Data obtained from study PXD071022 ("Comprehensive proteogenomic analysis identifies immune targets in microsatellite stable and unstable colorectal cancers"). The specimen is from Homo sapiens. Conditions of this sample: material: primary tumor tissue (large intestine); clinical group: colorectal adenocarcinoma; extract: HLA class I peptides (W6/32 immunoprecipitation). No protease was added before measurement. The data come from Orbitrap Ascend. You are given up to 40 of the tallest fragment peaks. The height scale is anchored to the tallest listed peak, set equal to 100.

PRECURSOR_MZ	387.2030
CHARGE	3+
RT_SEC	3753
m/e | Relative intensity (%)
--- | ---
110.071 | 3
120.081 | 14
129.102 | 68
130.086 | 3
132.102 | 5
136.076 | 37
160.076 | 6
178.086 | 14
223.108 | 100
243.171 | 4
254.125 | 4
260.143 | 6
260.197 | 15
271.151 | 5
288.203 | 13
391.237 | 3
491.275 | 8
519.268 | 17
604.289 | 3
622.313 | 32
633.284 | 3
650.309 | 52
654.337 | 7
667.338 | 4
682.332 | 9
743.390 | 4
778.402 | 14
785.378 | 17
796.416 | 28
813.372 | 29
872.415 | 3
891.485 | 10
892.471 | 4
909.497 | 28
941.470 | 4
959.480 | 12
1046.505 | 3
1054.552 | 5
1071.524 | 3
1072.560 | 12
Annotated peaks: 132.102 is y1, 260.197 is y2, 391.237 is y3, 909.497 is y7, 1072.560 is y8, 243.171 is y2-NH3, 891.485 is y7-H2O, 892.471 is y7-NH3, 1054.552 is y8-H2O, 604.289 is b5-H2O, 223.108 is a2, 519.268 is internal-NRTF, 120.081 is immonium F, 136.076 is immonium Y
ID: SYNRTFMKL
How sure: confident, 99%
Mods: none
Formula: C52H82N14O14S
Theoretical neutral mass: 1158.5856 Da
Precursor mass error: +1.4 ppm
Matched intensity: 42%
Cleavages seen: 5 of 8
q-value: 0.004
Precursor neutral mass: 1158.587 Da